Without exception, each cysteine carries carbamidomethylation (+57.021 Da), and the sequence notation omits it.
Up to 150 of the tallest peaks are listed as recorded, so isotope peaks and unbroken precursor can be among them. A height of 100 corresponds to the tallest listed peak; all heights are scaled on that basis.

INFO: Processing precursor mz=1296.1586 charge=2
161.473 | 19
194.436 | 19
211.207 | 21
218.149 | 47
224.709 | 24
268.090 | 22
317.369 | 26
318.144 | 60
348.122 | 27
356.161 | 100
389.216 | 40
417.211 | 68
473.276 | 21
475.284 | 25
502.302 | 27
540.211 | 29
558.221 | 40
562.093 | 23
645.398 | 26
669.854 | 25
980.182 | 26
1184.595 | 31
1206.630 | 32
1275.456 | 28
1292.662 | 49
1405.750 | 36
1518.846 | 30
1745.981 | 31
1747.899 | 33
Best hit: [-17.0265]-QLMSDVPYGVLLSGGLDSSITSAVAK 90%
Elemental formula: C114H187N27O39S
Precursor error: -6.7 ppm
Cleavages seen: 6 of 25
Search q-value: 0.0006
Organism: Flavobacterium johnsoniae
Measured neutral mass: 2590.303 Da
Order not fixed by the main ion series: Q1-M3, S4-D5, V6-L11, S13-T21, S22-V24, A25-K26
Peak assignments: 218.149 [y2], 318.144 [PYG internal], 356.161 [b3], 417.211 [VPYG internal], 475.284 [y5], 540.211 [b5-H2O], 558.221 [b5], 1292.662 [y14], 1405.750 [y15]

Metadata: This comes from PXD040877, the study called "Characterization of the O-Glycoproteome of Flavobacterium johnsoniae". The specimen is from Flavobacterium johnsoniae UW101. Digestion of the proteins employed trypsin. Mass spectrometer: Orbitrap Fusion Lumos.